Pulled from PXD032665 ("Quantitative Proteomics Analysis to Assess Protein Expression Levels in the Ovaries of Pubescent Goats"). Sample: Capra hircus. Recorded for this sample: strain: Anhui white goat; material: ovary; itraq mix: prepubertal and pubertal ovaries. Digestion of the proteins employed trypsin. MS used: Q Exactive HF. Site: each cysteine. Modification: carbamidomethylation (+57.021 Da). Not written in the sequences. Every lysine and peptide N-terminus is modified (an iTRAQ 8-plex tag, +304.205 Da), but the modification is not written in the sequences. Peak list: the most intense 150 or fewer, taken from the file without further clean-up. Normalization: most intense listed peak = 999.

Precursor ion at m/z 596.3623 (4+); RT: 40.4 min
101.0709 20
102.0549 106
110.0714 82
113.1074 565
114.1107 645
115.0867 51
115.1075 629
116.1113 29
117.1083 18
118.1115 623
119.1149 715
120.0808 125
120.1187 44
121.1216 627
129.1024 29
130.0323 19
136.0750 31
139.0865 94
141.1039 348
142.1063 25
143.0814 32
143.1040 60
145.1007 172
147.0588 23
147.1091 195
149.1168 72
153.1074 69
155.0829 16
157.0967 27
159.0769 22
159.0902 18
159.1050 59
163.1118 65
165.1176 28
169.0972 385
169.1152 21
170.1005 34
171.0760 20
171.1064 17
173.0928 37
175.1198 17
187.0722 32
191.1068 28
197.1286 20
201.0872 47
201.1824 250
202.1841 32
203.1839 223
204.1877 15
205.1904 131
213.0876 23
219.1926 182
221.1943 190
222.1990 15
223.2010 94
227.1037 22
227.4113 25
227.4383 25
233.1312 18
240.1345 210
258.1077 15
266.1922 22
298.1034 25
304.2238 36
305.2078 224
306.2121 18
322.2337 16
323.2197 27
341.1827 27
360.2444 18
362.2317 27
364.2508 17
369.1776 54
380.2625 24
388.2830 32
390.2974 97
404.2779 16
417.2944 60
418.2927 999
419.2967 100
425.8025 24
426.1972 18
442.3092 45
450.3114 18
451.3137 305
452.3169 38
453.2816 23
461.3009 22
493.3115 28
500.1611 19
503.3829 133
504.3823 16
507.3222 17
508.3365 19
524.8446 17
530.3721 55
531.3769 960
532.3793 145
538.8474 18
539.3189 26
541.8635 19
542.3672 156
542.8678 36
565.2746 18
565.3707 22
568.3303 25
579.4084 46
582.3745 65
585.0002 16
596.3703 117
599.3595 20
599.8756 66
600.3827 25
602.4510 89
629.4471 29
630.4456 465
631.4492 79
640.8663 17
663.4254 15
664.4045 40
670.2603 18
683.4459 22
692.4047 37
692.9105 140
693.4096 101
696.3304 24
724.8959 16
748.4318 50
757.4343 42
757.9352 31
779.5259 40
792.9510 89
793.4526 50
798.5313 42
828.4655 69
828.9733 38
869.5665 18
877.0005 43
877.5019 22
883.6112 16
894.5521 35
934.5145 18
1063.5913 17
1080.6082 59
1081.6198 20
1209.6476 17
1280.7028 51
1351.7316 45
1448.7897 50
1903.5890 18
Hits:
- LLVPAAEGEDSLKK (99%)
Modifications: only the fixed ones
Formula: C86[13C]21H184N25[15N]3O31
Intensity explained: 68%
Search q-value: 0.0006
Order not shown by the fragments: S11-L12
Assigned peaks:
y1+ +K: 451.3137
y2+ +K: 883.6112
y2++: 442.3092
y4++ +SL: 542.3672
y5++ +D: 599.8756
y6++ +E: 664.4045
y7++ +G: 692.9105
y8++ +E: 757.4343
y9++ +A: 792.9510
y10++ +A: 828.4655
y11++ +P: 877.0005
y11+++: 585.0002
b1+ +L: 418.2927
b2+ +L: 531.3769
b3+ +V: 630.4456
b5+ +PA: 798.5313
b6+ +A: 869.5665
y8-H2O++: 748.4318
a1+: 390.2974
a2+: 503.3829
a3+: 602.4510
internal AA-CO: 115.0867
internal AA: 143.0814
internal PA: 169.0972
internal VP: 197.1286
internal AE: 201.0872
internal PAA: 240.1345
internal AEG: 258.1077
internal PAAEG: 426.1972
Imm-E: 102.0549
tag ion: 305.2078
tag reporter: 113.1074
tag reporter: 114.1107
tag reporter: 115.1075
tag reporter: 116.1113
tag reporter: 117.1083
tag reporter: 118.1115
tag reporter: 119.1149
tag reporter: 120.1187
tag reporter: 121.1216
internal PA isotope: 170.1005
tag ion isotope: 306.2121
b1+ isotope: 419.2967
y1+ isotope: 452.3169
a2+ isotope: 504.3823
b2+ isotope: 532.3793
y4++ isotope: 542.8678
y5++ isotope: 600.3827
b3+ isotope: 631.4492
y7++ isotope: 693.4096
y8++ isotope: 757.9352
y9++ isotope: 793.4526
y10++ isotope: 828.9733
y11++ isotope: 877.5019